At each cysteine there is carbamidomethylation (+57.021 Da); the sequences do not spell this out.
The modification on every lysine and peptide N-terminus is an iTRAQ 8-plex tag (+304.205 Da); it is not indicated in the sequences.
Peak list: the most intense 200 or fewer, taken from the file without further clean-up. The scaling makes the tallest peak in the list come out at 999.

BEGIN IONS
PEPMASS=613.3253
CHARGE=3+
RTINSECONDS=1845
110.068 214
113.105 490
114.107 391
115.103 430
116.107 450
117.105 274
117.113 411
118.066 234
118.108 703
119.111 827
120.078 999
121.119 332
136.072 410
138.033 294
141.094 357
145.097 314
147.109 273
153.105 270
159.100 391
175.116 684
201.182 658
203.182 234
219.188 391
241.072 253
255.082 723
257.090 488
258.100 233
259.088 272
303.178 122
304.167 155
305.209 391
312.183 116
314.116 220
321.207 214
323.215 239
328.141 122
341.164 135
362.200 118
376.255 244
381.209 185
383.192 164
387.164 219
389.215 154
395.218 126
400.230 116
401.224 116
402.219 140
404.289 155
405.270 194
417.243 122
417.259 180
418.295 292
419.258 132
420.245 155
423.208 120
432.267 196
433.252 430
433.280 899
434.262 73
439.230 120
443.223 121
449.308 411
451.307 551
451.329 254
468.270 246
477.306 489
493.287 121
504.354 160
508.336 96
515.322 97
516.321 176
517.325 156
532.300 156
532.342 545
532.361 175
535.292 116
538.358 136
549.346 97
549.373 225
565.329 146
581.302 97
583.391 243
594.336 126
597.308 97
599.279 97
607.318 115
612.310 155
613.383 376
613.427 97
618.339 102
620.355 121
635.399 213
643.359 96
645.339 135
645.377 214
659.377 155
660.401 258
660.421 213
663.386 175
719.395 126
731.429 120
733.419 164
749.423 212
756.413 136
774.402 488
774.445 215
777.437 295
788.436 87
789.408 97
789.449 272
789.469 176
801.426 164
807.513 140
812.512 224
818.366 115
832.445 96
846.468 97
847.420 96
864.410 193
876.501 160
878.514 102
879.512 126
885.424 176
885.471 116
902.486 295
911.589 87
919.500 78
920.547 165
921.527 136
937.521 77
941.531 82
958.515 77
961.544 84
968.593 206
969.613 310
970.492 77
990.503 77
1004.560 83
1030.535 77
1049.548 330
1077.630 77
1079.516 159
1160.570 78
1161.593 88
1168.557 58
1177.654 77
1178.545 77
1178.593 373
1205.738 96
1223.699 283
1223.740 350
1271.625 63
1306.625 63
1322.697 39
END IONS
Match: QVQEFQEEVLER, probability 0.90
PTMs: only the fixed ones
Elemental formula: C73[13C]7H128N21[15N]O27
Precursor mass error: +0.9 ppm
Backbone bonds with an ion: 9 of 11
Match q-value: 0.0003
Measured neutral mass: 1836.954 Da
Residues the ladder does not order: F5-Q6
Peak identities: 113.105 is reporter, 114.107 is reporter, 115.103 is reporter, 116.107 is reporter, 117.105 is reporter, 117.113 is reporter, 118.108 is reporter, 119.111 is reporter, 121.119 is reporter, 175.116 is y1, 304.167 is y2, 405.270 is a1, 417.243 is y3, 433.280 is b1, 443.223 is y7-NH3^2+, 504.354 is a2, 515.322 is b2-NH3, 516.321 is y4, 532.342 is b2, 607.318 is prec-H2O^3+, 660.401 is b3, 774.402 is y6, 789.449 is b4, 885.424 is y7-NH3, 919.500 is b5-NH3, 1049.548 is y8, 1160.570 is y9-H2O, 1178.593 is y9, 1306.625 is y10

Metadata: Sample from Arachis hypogaea. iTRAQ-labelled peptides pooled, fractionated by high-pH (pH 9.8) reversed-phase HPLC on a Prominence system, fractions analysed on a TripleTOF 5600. Sample details: run type: fraction series; material: shell; extract: high-pH reversed-phase peptide fraction; itraq channels: mixed treatment conditions. Protease for the digest: trypsin. The instrument used was TripleTOF 5600.